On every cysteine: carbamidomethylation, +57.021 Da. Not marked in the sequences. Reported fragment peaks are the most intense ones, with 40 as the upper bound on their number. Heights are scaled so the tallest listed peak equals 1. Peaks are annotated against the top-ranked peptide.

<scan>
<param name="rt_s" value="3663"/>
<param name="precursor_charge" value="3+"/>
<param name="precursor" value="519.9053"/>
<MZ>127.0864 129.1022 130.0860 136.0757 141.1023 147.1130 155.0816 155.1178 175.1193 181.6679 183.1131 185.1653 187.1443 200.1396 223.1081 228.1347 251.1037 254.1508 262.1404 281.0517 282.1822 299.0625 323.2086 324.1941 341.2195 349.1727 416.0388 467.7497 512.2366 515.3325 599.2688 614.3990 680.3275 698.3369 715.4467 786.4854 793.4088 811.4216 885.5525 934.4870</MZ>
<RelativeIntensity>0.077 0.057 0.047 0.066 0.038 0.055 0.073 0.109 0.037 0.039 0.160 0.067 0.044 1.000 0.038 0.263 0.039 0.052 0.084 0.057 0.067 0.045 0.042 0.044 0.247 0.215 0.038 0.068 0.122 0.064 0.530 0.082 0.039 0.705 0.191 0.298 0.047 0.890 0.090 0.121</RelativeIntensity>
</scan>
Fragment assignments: 136.08: Y immonium, 175.12: y_1+
Candidate: DM[Oxidation]YSYLHDQTLR
Assignment confidence: 60%
Close rivals: other, 40%
Probably co-isolated: NLLVSYSDK, 2+, precursor 519.78. Ions: 147.11: y_1+, 228.13: b_2+, 262.14: y_2+, 341.22: b_3+, 349.17: y_3+, 512.24: y_4+, 599.27: y_5+, 698.34: y_6+, 811.42: y_7+

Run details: Species: Mycobacterium tuberculosis H37Rv. Protein digestion was performed with trypsin. The mass spectrometer used for acquisition was Orbitrap Eclipse.